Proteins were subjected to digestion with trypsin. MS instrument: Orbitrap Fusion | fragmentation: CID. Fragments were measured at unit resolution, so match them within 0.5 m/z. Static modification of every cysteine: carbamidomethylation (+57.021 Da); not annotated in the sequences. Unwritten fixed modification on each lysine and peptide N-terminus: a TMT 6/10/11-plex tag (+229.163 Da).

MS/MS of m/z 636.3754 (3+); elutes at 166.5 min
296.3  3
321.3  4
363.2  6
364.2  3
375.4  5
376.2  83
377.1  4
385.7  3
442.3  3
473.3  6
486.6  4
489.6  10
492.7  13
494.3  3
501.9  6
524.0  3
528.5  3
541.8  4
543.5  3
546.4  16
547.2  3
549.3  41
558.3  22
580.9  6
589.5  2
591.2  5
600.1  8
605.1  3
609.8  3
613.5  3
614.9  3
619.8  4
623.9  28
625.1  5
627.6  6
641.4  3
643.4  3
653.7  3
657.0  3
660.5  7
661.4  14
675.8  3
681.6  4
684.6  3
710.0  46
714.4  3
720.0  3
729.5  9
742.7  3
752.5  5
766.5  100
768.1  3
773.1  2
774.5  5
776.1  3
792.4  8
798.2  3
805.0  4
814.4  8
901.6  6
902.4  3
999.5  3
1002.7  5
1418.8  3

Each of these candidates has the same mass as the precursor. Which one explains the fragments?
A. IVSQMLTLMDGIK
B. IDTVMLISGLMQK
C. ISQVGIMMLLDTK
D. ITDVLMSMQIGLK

A.

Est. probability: 99%
Identified fragments: y1+ = 376.2, y1+ isotope = 377.1, y2+ = 489.6, b7-H2O++ = 492.7, b7++ = 501.9, y3-H2O+ = 528.5, y3+ = 546.4, b8-H2O++ = 549.3, b8++ = 558.3, b9++ = 623.9, y4-H2O+ = 643.4, y4+ = 661.4, b11++ = 710.0, b12++ = 766.5, y5+ = 792.4, b6+ = 901.6, b6+ isotope = 902.4, b7+ = 1002.7, b11+ = 1418.8